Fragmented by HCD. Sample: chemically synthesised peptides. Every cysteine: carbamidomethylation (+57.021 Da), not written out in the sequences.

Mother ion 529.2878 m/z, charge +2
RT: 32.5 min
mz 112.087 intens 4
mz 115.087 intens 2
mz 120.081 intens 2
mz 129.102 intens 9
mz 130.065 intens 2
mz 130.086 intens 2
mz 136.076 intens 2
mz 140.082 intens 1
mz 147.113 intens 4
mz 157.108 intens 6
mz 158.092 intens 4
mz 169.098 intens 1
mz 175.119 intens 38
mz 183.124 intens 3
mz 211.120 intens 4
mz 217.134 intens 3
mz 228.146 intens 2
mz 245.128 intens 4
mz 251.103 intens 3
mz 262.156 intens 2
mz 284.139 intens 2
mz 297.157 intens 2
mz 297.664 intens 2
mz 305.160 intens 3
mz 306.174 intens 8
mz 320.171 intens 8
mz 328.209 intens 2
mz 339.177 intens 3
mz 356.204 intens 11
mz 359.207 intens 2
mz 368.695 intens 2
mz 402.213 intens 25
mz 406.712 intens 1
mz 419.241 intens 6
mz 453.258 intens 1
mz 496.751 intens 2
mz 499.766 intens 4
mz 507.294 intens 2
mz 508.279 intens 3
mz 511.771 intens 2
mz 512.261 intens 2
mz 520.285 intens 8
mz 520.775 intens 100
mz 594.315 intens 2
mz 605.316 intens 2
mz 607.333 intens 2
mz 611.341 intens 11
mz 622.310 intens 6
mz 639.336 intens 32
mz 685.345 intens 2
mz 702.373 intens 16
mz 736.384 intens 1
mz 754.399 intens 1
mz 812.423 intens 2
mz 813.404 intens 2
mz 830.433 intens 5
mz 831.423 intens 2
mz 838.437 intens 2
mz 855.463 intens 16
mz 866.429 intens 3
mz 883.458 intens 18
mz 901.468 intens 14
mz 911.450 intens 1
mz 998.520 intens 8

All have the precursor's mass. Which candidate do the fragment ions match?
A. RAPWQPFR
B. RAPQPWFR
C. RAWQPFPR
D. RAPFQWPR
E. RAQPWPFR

Candidate E.

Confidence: firm, 99%
Matched peaks: y1 175.119, y3 419.241, y4 605.316, y5 702.373, y6 830.433, y7 901.468, b2 228.146, b3 356.204, b4 453.258, b5 639.336, b5++ 320.171, b6 736.384, b6++ 368.695, b7 883.458, y1-H2O 157.108, y1-NH3 158.092, y2-NH3 305.160, y3-NH3 402.213, y5-NH3 685.345, y6-NH3 813.404, b2-NH3 211.120, b3-NH3 339.177, b5-NH3 622.310, b7-NH3 866.429, a3 328.209, a5 611.341, a7 855.463, parent-H2O++ 520.285, parent-NH3++ 520.775, internal PF-CO 217.134, internal PF 245.128, internal PW 284.139, internal AQP 297.157, immonium R-NH3 112.087, immonium F 120.081